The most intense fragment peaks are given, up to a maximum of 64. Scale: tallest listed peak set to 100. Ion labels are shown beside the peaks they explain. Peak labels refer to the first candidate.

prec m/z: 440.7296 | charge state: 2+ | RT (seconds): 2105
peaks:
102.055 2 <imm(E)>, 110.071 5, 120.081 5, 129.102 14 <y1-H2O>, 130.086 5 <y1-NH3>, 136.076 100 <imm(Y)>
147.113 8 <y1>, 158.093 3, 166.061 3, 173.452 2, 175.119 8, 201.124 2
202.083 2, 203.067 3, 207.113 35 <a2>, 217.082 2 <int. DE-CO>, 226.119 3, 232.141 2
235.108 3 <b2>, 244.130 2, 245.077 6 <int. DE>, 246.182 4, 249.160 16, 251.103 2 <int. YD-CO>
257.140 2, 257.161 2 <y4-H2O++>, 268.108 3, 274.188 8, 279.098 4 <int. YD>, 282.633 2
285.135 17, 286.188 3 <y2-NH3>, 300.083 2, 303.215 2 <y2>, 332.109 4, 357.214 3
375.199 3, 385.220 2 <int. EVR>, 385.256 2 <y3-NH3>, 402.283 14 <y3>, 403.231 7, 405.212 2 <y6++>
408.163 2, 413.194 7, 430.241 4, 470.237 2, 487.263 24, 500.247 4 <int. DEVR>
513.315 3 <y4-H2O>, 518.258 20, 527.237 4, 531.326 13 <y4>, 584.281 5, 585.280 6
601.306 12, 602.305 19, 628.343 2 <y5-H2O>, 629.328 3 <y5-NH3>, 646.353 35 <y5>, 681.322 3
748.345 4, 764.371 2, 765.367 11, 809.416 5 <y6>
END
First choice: AYDEVRK
Certainty: confident, 99%
Close rivals: none found
PTMs: none
Mass error: -0.4 ppm
Share of listed intensity explained: 54%
Cleavages seen: 6 of 6
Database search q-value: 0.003
From protein: Histidine ammonia-lyase 1 (hutH1, Q8RFC2)
Protein positions: 470-476
Species: Fusobacterium nucleatum
Peptide ends: one end was not made by the enzyme
Order taken from the database: none

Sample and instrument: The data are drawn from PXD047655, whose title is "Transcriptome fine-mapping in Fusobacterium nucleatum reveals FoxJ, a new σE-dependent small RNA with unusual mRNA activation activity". Taxonomy: Fusobacterium nucleatum subsp. nucleatum ATCC 23726. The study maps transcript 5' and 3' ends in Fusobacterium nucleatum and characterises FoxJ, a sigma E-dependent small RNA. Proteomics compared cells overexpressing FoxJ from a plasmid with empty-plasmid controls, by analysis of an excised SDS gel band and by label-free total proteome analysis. Enzyme used for proteolysis: trypsin. Peptides were fragmented with HCD and the spectra were recorded on Orbitrap Fusion.